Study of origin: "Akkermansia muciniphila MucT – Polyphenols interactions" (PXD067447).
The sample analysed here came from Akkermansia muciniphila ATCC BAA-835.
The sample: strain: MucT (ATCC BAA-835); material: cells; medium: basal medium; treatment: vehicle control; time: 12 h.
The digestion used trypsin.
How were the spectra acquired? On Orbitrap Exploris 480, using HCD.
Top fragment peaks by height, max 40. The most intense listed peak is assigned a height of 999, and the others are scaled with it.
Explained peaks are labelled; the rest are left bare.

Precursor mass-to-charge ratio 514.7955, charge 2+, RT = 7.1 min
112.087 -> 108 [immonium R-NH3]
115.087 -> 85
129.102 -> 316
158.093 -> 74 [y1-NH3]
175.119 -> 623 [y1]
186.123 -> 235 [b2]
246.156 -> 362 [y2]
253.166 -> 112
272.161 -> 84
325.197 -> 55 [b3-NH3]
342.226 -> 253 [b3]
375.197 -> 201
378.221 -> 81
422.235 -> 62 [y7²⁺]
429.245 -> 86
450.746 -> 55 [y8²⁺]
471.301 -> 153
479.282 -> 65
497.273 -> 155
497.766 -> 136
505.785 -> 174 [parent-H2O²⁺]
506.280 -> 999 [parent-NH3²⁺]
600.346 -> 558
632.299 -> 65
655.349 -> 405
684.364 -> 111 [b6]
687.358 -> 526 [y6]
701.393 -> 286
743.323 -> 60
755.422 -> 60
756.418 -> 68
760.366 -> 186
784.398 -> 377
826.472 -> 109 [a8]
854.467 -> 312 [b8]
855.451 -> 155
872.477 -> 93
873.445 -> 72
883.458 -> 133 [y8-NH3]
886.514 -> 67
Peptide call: KGRPMNVAR [very high]
Modified residues: none
Elemental formula: C42H77N17O11S
Calculated monoisotopic mass: 1027.5709 Da
Mass error: +5.4 ppm
Explained intensity: 52%
Backbone bonds with an ion: 6 of 8
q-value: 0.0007
From protein: Prepilin-type N-terminal cleavage/methylation domain-containing protein (Amuc_0563, B2UPC3)
Observed mass: 1027.576 Da
Another precursor seems to contribute: LRQAADEAR, 2+, precursor 515.28. Ions: 375.20 -> y3, 632.30 -> y6, 655.35 -> b6, 784.40 -> b7